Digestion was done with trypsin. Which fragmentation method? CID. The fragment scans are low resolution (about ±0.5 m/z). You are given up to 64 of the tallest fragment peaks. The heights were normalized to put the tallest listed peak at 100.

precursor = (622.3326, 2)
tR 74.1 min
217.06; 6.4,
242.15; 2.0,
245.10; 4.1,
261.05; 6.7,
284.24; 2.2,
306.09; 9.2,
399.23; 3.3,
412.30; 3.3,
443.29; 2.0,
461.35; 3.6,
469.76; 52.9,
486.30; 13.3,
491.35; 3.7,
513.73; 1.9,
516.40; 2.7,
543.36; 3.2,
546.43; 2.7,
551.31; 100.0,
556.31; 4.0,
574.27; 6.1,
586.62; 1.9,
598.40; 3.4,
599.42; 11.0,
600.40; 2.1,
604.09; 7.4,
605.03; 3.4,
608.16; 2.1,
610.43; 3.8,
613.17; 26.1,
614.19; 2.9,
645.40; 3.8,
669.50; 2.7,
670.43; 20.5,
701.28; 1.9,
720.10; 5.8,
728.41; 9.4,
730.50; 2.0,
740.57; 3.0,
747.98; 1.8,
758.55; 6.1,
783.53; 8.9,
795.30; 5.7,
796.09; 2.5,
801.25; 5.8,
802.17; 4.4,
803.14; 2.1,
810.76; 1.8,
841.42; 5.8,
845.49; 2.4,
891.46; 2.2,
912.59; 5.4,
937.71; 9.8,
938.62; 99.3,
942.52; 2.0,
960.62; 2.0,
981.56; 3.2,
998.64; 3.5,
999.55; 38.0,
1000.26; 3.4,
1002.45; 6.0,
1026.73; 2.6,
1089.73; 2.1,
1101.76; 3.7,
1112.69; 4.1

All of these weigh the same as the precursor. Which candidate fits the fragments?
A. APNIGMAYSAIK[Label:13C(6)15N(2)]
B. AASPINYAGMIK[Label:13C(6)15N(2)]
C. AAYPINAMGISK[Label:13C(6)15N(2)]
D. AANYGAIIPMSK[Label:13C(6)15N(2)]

C
Match counts for b and y ions: 2 for A, 6 for B, 16 for C and 8 for D.

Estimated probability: 99%
Annotated peaks: y2 242.15 | b3 306.09 | y4 412.30 | y9²⁺ 469.76 | y5 543.36 | y10²⁺ 551.31 | b7 701.28 | y7 728.41 | y8 841.42 | y9 938.62 | b10 1002.45